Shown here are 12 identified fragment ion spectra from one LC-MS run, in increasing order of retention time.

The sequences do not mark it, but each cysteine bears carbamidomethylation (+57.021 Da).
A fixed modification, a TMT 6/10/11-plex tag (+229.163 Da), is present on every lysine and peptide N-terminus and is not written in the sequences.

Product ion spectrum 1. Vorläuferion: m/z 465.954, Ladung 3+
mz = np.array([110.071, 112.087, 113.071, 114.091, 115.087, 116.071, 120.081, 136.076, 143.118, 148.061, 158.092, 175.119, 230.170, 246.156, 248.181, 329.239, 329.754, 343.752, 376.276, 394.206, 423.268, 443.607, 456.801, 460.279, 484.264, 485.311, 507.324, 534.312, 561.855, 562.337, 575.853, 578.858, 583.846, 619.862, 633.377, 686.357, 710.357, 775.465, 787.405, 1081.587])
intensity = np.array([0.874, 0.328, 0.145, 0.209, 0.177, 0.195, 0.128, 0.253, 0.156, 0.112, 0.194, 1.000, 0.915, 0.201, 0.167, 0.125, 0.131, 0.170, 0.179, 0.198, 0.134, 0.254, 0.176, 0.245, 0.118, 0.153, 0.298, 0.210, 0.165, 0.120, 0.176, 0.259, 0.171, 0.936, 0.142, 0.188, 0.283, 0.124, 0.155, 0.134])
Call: VKPETHAR
Confidence: very high, 99%
Modifications: only the fixed ones; Bonds covered: 6 of 7; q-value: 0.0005
Peak identities: imm(H) (110.07), imm(R-NH3) (112.09), y1-NH3 (158.09), y1 (175.12), intact tag (230.17), y2 (246.16), b1 (329.24), b2^2+ (343.75), b4^2+ (456.80), parent-NH3^3+ (460.28), y4 (484.26), b5^2+ (507.32), y7^2+ (534.31), b6^2+ (575.85), y6 (710.36)

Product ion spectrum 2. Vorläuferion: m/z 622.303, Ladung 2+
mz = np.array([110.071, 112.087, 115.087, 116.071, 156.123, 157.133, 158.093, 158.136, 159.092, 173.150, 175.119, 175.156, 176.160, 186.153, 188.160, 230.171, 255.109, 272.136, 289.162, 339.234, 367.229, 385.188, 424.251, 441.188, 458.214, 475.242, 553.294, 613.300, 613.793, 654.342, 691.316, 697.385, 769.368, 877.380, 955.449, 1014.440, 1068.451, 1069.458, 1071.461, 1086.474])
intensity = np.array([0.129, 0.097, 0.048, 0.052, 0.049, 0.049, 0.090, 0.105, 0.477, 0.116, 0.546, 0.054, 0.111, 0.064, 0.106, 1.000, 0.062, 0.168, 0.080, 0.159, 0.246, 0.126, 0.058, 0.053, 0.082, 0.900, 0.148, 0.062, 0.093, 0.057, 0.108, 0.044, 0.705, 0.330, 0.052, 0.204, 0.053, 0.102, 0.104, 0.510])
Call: HGETDWNR
Confidence: very high, 99%
Modifications: only the fixed ones; Bonds covered: 7 of 7; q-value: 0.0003
Peak identities: imm(H) (110.07), imm(R-NH3) (112.09), y1-NH3 (158.09), imm(W) (159.09), y1 (175.12), intact tag (230.17), y2-NH3 (272.14), y2 (289.16), a1 (339.23), b1 (367.23), b5^2+ (385.19), b2 (424.25), y3-NH3 (458.21), y3 (475.24), b3 (553.29), parent-H2O^2+ (613.30), parent-NH3^2+ (613.79), b4 (654.34), y5 (691.32), b5 (769.37), y7 (877.38), b6 (955.45)

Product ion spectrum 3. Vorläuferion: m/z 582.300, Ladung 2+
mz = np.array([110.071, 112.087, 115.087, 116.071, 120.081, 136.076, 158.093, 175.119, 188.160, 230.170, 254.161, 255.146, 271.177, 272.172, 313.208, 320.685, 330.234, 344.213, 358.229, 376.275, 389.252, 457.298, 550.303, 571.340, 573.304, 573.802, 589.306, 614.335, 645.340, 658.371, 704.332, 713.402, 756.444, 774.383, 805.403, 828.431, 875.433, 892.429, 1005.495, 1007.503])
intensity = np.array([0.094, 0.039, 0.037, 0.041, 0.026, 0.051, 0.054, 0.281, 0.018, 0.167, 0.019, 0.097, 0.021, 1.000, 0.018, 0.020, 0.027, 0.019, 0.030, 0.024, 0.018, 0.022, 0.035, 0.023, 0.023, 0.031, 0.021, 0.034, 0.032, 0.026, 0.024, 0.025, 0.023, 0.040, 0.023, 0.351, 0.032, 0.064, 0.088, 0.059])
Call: M[Oxidation]ATEVDPR
Confidence: high, 90%
Modifications: oxidation on M1; Bonds covered: 2 of 7; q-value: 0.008
Peak identities: imm(R-NH3) (112.09), y1-NH3 (158.09), y1 (175.12), intact tag (230.17), y2-H2O (254.16), y2-NH3 (255.15), y2 (272.17), parent-CH4SO^2+ (550.30), parent-H2O^2+ (573.30), parent-NH3^2+ (573.80), b4-CH4SO (614.34), b5-CH4SO (713.40), b6-CH4SO (828.43), b6 (892.43)

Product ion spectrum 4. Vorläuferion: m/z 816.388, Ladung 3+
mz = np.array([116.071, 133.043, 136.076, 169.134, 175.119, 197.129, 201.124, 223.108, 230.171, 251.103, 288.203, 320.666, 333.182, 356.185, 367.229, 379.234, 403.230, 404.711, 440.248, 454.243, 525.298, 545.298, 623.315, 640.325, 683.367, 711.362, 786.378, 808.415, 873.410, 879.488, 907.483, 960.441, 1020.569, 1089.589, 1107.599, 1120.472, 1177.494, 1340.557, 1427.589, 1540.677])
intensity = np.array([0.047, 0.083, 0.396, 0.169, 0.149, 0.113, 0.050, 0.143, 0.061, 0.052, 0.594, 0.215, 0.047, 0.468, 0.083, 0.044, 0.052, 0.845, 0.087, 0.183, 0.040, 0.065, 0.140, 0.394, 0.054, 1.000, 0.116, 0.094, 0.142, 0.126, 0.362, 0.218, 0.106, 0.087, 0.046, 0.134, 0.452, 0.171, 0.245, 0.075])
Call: HSADAPVLSYGCSSYGYDLR
Confidence: very high, 99%
Modifications: only the fixed ones; Bonds covered: 17 of 19; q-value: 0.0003
Peak identities: imm(C(cam)) (133.04), imm(Y) (136.08), internal PV-CO (169.13), y1 (175.12), internal PV (197.13), internal LS (201.12), internal SY-CO (223.11), intact tag (230.17), internal SY (251.10), y2 (288.20), b4^2+ (320.67), b5^2+ (356.19), b1 (367.23), y3 (403.23), b6^2+ (404.71), b7^2+ (454.24), b3 (525.30), b9-H2O^2+ (545.30), y5 (623.32), b4 (640.33), a5 (683.37), b5 (711.36), y6 (786.38), b6 (808.42), y7 (873.41), a7 (879.49), b7 (907.48), y8 (960.44), b8 (1020.57), b9-H2O (1089.59), b9 (1107.60), y9 (1120.47), y10 (1177.49), y11 (1340.56), y12 (1427.59), y13 (1540.68)

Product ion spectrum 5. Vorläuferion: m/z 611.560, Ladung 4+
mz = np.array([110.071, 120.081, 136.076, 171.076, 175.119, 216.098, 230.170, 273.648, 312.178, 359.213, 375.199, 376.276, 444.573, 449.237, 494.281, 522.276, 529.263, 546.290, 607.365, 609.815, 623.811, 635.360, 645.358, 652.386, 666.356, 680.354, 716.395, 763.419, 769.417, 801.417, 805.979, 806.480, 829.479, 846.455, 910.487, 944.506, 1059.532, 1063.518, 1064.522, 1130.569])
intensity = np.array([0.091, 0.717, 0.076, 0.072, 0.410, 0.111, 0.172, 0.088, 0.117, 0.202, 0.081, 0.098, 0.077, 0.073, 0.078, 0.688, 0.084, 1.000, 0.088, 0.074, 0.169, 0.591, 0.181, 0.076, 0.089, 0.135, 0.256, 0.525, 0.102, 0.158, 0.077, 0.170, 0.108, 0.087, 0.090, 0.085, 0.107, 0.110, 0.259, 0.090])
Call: EYIQFSQSTADDLAVPHHR
Confidence: very high, 99%
Modifications: only the fixed ones; Bonds covered: 15 of 18; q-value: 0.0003
Peak identities: imm(H) (110.07), imm(F) (120.08), imm(Y) (136.08), y1 (175.12), internal SQ (216.10), intact tag (230.17), y4^2+ (273.65), y2 (312.18), b1 (359.21), y3 (449.24), a2 (494.28), b2 (522.28), y4-NH3 (529.26), y4 (546.29), a3 (607.37), b3 (635.36), y5 (645.36), y6 (716.40), b4 (763.42), y7 (829.48), b5 (910.49), y8 (944.51), y9 (1059.53), y10 (1130.57)

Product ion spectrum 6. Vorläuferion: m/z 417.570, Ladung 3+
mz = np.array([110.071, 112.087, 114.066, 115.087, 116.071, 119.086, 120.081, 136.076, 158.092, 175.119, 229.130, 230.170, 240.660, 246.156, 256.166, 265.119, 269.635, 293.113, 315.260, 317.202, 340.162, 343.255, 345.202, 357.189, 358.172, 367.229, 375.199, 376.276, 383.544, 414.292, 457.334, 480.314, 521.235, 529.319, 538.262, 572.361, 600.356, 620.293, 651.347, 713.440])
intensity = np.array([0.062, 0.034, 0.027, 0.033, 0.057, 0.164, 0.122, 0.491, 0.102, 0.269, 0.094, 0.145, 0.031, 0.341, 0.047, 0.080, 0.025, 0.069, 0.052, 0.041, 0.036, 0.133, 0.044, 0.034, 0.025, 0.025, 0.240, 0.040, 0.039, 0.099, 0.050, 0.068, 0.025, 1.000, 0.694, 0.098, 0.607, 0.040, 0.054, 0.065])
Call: LADAIYEAR
Confidence: very high, 99%
Modifications: only the fixed ones; Bonds covered: 8 of 8; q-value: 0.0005
Peak identities: imm(R-NH3) (112.09), imm(Y) (136.08), y1-NH3 (158.09), y1 (175.12), y2-NH3 (229.13), intact tag (230.17), y2 (246.16), internal YE-CO (265.12), y4^2+ (269.64), internal YE (293.11), a1 (315.26), b1 (343.26), y3-H2O (357.19), y3-NH3 (358.17), y3 (375.20), b2 (414.29), y4-NH3 (521.24), b3 (529.32), y4 (538.26), a4 (572.36), b4 (600.36), y5 (651.35), b5 (713.44)

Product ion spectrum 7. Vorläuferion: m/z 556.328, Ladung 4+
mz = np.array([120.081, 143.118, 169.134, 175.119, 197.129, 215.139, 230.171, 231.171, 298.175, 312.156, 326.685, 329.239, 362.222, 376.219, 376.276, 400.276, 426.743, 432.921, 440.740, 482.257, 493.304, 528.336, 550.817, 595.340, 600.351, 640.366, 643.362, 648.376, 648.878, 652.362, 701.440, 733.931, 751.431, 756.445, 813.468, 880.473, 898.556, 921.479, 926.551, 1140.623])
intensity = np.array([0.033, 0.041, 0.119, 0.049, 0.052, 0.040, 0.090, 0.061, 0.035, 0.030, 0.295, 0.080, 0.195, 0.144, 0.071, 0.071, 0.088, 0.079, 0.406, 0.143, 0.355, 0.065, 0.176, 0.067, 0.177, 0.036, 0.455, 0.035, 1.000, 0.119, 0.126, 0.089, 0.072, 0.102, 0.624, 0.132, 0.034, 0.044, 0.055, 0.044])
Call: VAQDLGIPVDQRPIDK
Confidence: very high, 99%
Modifications: only the fixed ones; Bonds covered: 12 of 15; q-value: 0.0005
Peak identities: internal PV-CO (169.13), internal PV (197.13), intact tag (230.17), internal PVD (312.16), b1 (329.24), y1 (376.28), b2 (400.28), y9^3+ (432.92), y6^2+ (493.30), b3 (528.34), y7^2+ (550.82), y8^2+ (600.35), y9-NH3^2+ (640.37), b4 (643.36), y9^2+ (648.88), y4 (701.44), y11^2+ (733.93), b5 (756.45), b6 (813.47), a7 (898.56), b7 (926.55)

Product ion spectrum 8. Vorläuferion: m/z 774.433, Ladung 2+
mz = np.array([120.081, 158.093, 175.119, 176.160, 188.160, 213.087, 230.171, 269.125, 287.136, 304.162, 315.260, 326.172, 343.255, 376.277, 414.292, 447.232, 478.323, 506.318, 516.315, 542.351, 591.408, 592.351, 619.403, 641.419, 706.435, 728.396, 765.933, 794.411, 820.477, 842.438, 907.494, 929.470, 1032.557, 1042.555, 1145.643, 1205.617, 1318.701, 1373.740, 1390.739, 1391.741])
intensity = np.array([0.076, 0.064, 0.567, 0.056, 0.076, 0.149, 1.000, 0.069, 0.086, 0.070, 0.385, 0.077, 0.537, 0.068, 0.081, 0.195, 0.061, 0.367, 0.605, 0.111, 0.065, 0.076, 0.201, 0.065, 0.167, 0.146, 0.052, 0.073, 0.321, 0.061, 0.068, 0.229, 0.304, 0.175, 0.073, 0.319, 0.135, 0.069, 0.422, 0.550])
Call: LYISNPDLVER
Confidence: very high, 99%
Modifications: only the fixed ones; Bonds covered: 9 of 10; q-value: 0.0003
Peak identities: y1-NH3 (158.09), y1 (175.12), internal PD (213.09), intact tag (230.17), y2-NH3 (287.14), y2 (304.16), a1 (315.26), internal PDL (326.17), b1 (343.26), a2 (478.32), b2 (506.32), y4 (516.32), a3 (591.41), b3 (619.40), b4 (706.44), y6 (728.40), b5 (820.48), y7 (842.44), y8 (929.47), b7 (1032.56), y9 (1042.56), b8 (1145.64), y10 (1205.62)

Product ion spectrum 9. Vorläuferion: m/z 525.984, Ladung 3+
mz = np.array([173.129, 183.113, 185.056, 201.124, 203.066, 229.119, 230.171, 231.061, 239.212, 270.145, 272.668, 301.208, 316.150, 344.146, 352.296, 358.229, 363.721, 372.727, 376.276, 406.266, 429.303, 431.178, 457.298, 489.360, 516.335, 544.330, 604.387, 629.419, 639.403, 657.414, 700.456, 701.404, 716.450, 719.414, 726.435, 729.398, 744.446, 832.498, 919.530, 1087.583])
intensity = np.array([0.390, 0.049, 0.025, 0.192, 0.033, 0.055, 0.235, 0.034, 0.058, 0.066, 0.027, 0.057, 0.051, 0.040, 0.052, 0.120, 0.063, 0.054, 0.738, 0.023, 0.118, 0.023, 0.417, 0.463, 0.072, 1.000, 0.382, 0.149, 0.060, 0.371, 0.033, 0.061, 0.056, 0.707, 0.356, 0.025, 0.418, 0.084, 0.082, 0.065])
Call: AGVSISIDDLK
Confidence: very high, 99%
Modifications: only the fixed ones; Bonds covered: 10 of 10; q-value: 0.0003
Peak identities: internal SI-CO (173.13), internal SI-H2O (183.11), internal SI (201.12), internal DD-CO (203.07), internal ID (229.12), intact tag (230.17), internal DD (231.06), b1 (301.21), internal SID (316.15), internal IDD (344.15), b2 (358.23), y1 (376.28), a3 (429.30), internal SIDD (431.18), b3 (457.30), y2 (489.36), a4 (516.34), b4 (544.33), y3 (604.39), a5 (629.42), b5-H2O (639.40), b5 (657.41), y4-H2O (701.40), a6 (716.45), y4 (719.41), b6-H2O (726.44), b6 (744.45), y5 (832.50), y6 (919.53), b9 (1087.58)

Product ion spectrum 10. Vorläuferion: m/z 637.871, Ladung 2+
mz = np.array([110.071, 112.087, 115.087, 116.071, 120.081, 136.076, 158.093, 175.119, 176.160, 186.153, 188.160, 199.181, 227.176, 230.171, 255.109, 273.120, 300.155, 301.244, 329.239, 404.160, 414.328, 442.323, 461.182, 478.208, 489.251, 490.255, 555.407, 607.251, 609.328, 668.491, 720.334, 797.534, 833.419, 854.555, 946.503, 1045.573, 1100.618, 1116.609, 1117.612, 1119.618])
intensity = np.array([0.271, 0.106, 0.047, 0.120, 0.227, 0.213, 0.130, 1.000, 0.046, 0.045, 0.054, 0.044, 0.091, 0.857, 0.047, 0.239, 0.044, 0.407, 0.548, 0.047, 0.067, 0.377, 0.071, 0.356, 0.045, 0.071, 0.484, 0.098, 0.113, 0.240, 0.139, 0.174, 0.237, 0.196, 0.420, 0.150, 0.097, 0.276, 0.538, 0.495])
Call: VILIEGMDR
Confidence: very high, 99%
Modifications: only the fixed ones; Bonds covered: 7 of 8; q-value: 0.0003
Peak identities: imm(R-NH3) (112.09), y1-NH3 (158.09), y1 (175.12), internal IL-CO (199.18), internal IL (227.18), intact tag (230.17), y2-NH3 (273.12), internal IEG (300.16), a1 (301.24), b1 (329.24), y3-NH3 (404.16), a2 (414.33), b2 (442.32), y4-NH3 (461.18), y4 (478.21), b3 (555.41), y5 (607.25), b4 (668.49), y6 (720.33), b5 (797.53), y7 (833.42), b6 (854.56), y8 (946.50), b8 (1100.62)

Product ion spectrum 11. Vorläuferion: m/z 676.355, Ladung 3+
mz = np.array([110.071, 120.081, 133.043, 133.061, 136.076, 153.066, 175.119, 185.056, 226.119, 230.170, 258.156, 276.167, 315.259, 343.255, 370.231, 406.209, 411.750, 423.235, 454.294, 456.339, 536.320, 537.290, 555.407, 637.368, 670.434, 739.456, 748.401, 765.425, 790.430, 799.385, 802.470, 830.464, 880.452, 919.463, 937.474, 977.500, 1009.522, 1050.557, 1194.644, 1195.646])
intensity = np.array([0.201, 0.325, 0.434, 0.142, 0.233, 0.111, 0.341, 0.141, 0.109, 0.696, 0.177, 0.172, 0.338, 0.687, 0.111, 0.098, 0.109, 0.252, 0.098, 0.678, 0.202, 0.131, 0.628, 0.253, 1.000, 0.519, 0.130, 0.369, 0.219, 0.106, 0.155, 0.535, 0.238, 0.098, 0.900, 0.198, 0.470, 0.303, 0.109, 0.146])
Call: LLVDCM[Oxidation]LGDQTLFTR
Confidence: very high, 99%
Modifications: oxidation on M6; Bonds covered: 14 of 14; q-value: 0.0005
Peak identities: imm(F) (120.08), imm(C(cam)) (133.04), y1 (175.12), intact tag (230.17), y2-H2O (258.16), y2 (276.17), a1 (315.26), b1 (343.26), y3-NH3 (406.21), y3 (423.24), b2 (456.34), y4 (536.32), b3 (555.41), y5 (637.37), b4 (670.43), y6-NH3 (748.40), y6 (765.43), a5 (802.47), b5 (830.46), y7 (880.45), y8-H2O (919.46), y8 (937.47), b6 (977.50), y9 (1050.56)

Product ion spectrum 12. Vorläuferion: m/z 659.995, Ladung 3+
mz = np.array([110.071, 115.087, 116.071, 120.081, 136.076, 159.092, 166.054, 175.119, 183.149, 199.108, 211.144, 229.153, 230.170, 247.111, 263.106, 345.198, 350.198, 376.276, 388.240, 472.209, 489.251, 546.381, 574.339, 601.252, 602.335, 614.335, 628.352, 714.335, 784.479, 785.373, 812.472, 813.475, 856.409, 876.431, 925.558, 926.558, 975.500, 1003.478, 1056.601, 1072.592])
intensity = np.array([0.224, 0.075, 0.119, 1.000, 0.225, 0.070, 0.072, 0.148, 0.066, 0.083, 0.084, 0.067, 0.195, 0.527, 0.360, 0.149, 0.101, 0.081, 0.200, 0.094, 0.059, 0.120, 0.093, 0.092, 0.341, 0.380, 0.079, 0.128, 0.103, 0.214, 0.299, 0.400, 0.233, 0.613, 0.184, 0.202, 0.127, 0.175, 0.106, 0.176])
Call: GTPEFDVFAALEHCR
Confidence: very high, 99%
Modifications: only the fixed ones; Bonds covered: 10 of 14; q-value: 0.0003
Peak identities: imm(H) (110.07), imm(F) (120.08), y1 (175.12), internal TP (199.11), intact tag (230.17), internal FD (263.11), b2 (388.24), y3 (472.21), y4 (601.25), b4 (614.34), y5 (714.34), y6 (785.37), y7 (856.41), b6 (876.43), b7 (975.50), y8 (1003.48)

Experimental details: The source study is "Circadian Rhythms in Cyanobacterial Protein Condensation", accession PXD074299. Organism(s): Synechococcus elongatus PCC 7942 = FACHB-805. Conditions of this sample: strain: PCC 7942; time: dawn; extract: insoluble pellet fraction. Enzyme used for proteolysis: trypsin. Fragmentation: HCD; instrument: Orbitrap Fusion Lumos.